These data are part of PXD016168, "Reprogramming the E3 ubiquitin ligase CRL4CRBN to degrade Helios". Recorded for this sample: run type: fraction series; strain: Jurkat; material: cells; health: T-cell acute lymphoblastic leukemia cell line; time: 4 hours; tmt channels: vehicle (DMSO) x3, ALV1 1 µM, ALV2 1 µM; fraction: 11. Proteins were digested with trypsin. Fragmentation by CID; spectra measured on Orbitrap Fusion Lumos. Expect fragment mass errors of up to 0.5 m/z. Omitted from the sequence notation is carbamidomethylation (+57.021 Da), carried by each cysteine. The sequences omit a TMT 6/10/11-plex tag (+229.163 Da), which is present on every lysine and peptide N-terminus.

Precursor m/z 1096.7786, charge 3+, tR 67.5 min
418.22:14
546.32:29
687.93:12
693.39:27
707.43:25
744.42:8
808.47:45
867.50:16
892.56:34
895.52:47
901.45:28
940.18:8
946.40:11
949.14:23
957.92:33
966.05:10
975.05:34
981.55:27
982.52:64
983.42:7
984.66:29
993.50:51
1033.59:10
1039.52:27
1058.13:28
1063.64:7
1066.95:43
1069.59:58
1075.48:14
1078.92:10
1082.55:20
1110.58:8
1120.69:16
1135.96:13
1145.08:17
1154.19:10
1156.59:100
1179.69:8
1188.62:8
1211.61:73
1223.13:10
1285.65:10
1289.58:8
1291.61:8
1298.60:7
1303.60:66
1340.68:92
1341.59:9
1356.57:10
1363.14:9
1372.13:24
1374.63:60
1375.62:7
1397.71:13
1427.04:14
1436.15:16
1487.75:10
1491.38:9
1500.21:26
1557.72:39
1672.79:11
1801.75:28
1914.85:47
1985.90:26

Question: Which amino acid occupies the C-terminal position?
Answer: R = arginine.

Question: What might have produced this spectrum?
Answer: FDSQCNTEEGCDELAM[Oxidation]SSSSDFQQDR
ID confidence: secure, 99%

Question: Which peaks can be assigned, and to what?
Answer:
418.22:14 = y3
546.32:29 = y4
687.93:12 = y12^2
693.39:27 = y5
707.43:25 = b4
744.42:8 = y13^2
808.47:45 = y6
867.50:16 = b5
892.56:34 = b13-18^2
895.52:47 = y7
901.45:28 = b13^2
940.18:8 = unassigned
946.40:11 = y16^2
949.14:23 = b14-18^2
957.92:33 = b14^2
966.05:10 = y17-18^2
975.05:34 = y17^2
981.55:27 = b6
982.52:64 = y8
983.42:7 = y8 M+1
984.66:29 = b15-18^2
993.50:51 = b15^2
1033.59:10 = unassigned
1039.52:27 = y18^2
1058.13:28 = b16-18^2
1063.64:7 = unassigned
1066.95:43 = b16^2
1069.59:58 = y9
1075.48:14 = unassigned
1078.92:10 = unassigned
1082.55:20 = b7
1110.58:8 = b17^2
1120.69:16 = unassigned
1135.96:13 = unassigned
1145.08:17 = b18-18^2
1154.19:10 = b18^2
1156.59:100 = y10
1179.69:8 = unassigned
1188.62:8 = b19-18^2
1211.61:73 = b8 or y21^2
1223.13:10 = unassigned
1285.65:10 = y11-18
1289.58:8 = b21-18^2
1291.61:8 = y22^2
1298.60:7 = b21^2
1303.60:66 = y11
1340.68:92 = b9
1341.59:9 = b9 M+1
1356.57:10 = y12-18
1363.14:9 = b22-18^2
1372.13:24 = b22^2
1374.63:60 = y12
1375.62:7 = y12 M+1
1397.71:13 = b10
1427.04:14 = unassigned
1436.15:16 = b23^2
1487.75:10 = y13
1491.38:9 = b24-18^2
1500.21:26 = b24^2
1557.72:39 = b11 or b25^2
1672.79:11 = b12
1801.75:28 = b13
1914.85:47 = b14
1985.90:26 = b15

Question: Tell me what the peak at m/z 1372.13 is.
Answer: m/z 1372.13, ion b22^2, the first 22 residues (FDSQCNTEEGCDELAMSSSSDF), charge 2+.

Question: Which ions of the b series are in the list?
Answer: b4, b5, b6, b7, b9, b10, b12, b13, b14, b15, b16, b17, b18, b21, b22, b23 and b24.